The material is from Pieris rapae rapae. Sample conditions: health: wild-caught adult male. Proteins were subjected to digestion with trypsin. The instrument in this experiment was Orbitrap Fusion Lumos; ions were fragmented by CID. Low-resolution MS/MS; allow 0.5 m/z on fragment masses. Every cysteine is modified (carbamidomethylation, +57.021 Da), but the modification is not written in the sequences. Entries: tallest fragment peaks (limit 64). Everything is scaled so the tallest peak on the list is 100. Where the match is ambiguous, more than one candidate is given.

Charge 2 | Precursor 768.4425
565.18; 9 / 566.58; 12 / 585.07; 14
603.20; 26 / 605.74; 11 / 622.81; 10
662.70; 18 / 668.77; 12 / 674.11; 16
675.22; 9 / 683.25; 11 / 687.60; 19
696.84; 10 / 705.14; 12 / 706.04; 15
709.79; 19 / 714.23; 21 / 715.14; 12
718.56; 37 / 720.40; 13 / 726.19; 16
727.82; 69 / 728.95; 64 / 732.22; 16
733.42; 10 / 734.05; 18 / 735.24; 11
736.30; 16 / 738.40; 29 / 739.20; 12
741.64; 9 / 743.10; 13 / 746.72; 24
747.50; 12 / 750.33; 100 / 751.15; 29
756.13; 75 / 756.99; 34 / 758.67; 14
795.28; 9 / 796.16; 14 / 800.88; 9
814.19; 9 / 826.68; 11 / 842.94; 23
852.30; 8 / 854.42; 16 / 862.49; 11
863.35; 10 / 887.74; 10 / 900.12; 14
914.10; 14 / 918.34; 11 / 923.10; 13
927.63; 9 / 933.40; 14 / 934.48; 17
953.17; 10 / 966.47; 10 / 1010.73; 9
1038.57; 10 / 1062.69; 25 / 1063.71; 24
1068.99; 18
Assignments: 565.18: b6 | 603.20: y5 | 674.11: y6 | 675.22: y6 M+1 | 862.49: b9 | 1062.69: b11
Matches:
#1 AVPLLAALIAEPDSR: 0.90
Modified residues: none
Formula: C69H118N18O21
Matched intensity: 8%
Backbone bonds with an ion: 4 of 14
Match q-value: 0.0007
Stretches of unproven order: A1-A6, A7-I9, P12-R15